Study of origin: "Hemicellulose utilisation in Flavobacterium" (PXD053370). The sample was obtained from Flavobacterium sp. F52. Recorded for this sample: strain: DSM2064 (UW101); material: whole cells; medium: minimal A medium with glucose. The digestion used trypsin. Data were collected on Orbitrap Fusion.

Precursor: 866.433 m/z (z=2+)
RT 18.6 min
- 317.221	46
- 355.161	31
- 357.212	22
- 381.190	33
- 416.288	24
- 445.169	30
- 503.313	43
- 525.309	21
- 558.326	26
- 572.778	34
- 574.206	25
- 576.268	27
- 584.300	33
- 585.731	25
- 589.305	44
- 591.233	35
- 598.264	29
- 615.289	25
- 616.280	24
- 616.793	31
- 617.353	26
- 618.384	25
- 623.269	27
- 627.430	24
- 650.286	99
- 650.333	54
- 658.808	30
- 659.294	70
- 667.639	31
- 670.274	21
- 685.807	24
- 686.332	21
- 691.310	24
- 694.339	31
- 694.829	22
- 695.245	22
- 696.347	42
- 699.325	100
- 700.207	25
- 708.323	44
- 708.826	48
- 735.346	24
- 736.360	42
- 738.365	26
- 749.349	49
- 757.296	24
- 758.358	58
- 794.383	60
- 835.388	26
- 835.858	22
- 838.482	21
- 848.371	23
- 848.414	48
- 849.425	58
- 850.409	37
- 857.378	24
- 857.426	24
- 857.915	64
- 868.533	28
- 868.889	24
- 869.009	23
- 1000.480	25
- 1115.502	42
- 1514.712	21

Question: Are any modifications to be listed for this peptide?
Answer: None to report.

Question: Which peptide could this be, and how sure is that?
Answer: FLGDRPANEDNSVVAK
Confidence: near certain

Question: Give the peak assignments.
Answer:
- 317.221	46 y3
- 355.161	31 none
- 357.212	22 int(SVVA)
- 381.190	33 none
- 416.288	24 y4
- 445.169	30 none
- 503.313	43 y5
- 525.309	21 none
- 558.326	26 none
- 572.778	34 none
- 574.206	25 none
- 576.268	27 none
- 584.300	33 none
- 585.731	25 none
- 589.305	44 b5
- 591.233	35 none
- 598.264	29 none
- 615.289	25 b11²⁺
- 616.280	24 none
- 616.793	31 none
- 617.353	26 y6
- 618.384	25 none
- 623.269	27 none
- 627.430	24 none
- 650.286	99 b12-NH3²⁺
- 650.333	54 y12²⁺
- 658.808	30 b12²⁺
- 659.294	70 none
- 667.639	31 none
- 670.274	21 none
- 685.807	24 none
- 686.332	21 none
- 691.310	24 none
- 694.339	31 none
- 694.829	22 none
- 695.245	22 none
- 696.347	42 none
- 699.325	100 b13-H2O²⁺
- 700.207	25 none
- 708.323	44 b13²⁺
- 708.826	48 b13²⁺ iso1
- 735.346	24 none
- 736.360	42 y14²⁺
- 738.365	26 none
- 749.349	49 b14-NH3²⁺
- 757.296	24 none
- 758.358	58 none
- 794.383	60 none
- 835.388	26 none
- 835.858	22 none
- 838.482	21 none
- 848.371	23 none
- 848.414	48 none
- 849.425	58 none
- 850.409	37 none
- 857.378	24 none
- 857.426	24 precursor-H2O²⁺
- 857.915	64 precursor-NH3²⁺
- 868.533	28 none
- 868.889	24 none
- 869.009	23 none
- 1000.480	25 b9
- 1115.502	42 b10
- 1514.712	21 b14

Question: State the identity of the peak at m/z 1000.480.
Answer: The signal at m/z 1000.480 corresponds to b9, namely the first 9 residues (FLGDRPANE), charge 1+.

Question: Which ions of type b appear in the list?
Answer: b5, b9, b10, b11, b12, b13 and b14.